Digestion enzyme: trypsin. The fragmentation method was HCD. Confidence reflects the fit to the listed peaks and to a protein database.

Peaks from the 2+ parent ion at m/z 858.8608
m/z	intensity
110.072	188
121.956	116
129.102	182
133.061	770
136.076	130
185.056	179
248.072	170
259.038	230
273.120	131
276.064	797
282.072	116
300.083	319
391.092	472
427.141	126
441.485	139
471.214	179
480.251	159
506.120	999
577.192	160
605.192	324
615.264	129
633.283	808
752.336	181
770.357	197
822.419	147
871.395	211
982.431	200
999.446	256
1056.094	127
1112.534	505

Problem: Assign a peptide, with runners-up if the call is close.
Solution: {"DC(cam)DDVLQTHPSGTQSG": "99%"}

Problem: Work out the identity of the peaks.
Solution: 506.120 b4+, 633.283 y7+, 276.064 b2+, 1112.534 y11+, 391.092 b3+, 605.192 b5+, 999.446 y10+, 871.395 y9+, 982.431 y10-NH3+, 110.072 H immonium, 752.336 y8-H2O+, 248.072 a2+, 577.192 a5+, 273.120 y3-H2O+, 615.264 y7-H2O+

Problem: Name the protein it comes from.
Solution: Fibrinogen alpha chain (FGA, P02671), residues 631 to 646.